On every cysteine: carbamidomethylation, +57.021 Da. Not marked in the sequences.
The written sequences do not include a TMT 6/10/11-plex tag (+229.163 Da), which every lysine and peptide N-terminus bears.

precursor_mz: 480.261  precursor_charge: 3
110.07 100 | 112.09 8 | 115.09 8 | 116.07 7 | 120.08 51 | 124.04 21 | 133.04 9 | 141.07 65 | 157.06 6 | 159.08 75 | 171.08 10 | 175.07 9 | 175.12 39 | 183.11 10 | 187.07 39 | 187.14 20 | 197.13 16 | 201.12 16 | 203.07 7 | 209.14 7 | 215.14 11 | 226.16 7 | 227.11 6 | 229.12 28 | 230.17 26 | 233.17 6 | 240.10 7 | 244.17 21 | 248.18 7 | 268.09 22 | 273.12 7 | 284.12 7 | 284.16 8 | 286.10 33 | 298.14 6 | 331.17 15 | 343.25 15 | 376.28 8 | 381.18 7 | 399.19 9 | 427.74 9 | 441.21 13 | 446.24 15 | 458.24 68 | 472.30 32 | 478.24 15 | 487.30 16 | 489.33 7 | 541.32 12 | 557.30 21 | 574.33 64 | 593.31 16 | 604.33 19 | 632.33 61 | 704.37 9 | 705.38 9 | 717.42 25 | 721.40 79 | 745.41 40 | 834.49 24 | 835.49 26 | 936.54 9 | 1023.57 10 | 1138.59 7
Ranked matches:
1) LECLHVPAN[Deamidated]R (prob. 99%)
Matched intensity: 35% | Cleavages seen: 7 of 9 | Protein match: Solute carrier family 52, riboflavin transporter, member 2 (Slc52a2, Q9D8F3) | Location: 170-179 | Taxon: Mus musculus | Observed mass: 1437.761 Da
Fragment ions: 110.07 imm. H; 458.24 y4+; 632.33 b3+; 745.41 b4+; 175.12 y1+; 472.30 b2+; 230.17 tag ion; 717.42 a4+; 557.30 y5+; 604.33 a3+; 343.25 b1+; 441.21 y4-NH3+; 133.04 imm. C(cam); 112.09 imm. R-NH3; 284.12 int PAN[Deamidated]; 273.12 y2-NH3+

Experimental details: Origin (species): Mus musculus. Experimental condition: strain: C57BL/6J; material: pancreatic islets.